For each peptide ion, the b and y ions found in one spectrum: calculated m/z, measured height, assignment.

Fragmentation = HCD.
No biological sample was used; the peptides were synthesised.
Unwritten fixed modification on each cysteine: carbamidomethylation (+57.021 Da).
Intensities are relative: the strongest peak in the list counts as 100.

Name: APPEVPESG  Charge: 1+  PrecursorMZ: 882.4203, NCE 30
<peaks>
169.097 [22] b2
266.150 [5] b3
292.114 [1] y3
389.167 [43] y4
395.193 [39] b4
488.235 [8] y5
494.261 [100] b5
591.314 [2] b6
714.330 [5] y7
720.356 [2] b7
807.388 [3] b8
811.383 [19] y8
</peaks>

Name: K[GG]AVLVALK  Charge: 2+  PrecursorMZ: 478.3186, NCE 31
<peaks>
147.113 [58] y1
260.197 [33] y2
314.182 [22] b2
331.234 [52] y3
413.251 [20] b3
430.302 [29] y4
526.335 [18] b4
543.386 [43] y5
625.403 [19] b5
642.455 [100] y6
696.440 [40] b6
713.492 [72] y7
809.524 [8] b7
</peaks>

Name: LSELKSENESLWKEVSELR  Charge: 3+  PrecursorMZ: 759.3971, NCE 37
<peaks>
175.119 [29] y1
201.123 [29] b2
288.203 [58] y2
302.177 [1] y5++
330.166 [35] b3
417.246 [5] y3
430.745 [13] y7++
443.250 [6] b4
504.278 [31] y4
515.756 [1] b9++
523.785 [7] y8++
571.345 [3] b5
580.327 [2] y9++
603.346 [48] y5
623.843 [7] y10++
658.377 [5] b6
688.364 [2] y11++
732.389 [100] y6
745.386 [8] y12++
787.420 [3] b7
809.907 [5] y13++
837.423 [1] b14++
853.423 [28] y14++
860.484 [78] y7
901.463 [6] b8
917.471 [21] y15++
974.013 [5] y16++
1038.534 [3] y17++
1046.563 [55] y8
1051.536 [1] b18++
1082.050 [2] y18++
1117.537 [5] b10
1159.647 [12] y9
1230.621 [4] b11
1246.679 [14] y10
1375.722 [4] y11
1489.765 [3] y12
1618.807 [2] y13
1705.839 [4] y14
</peaks>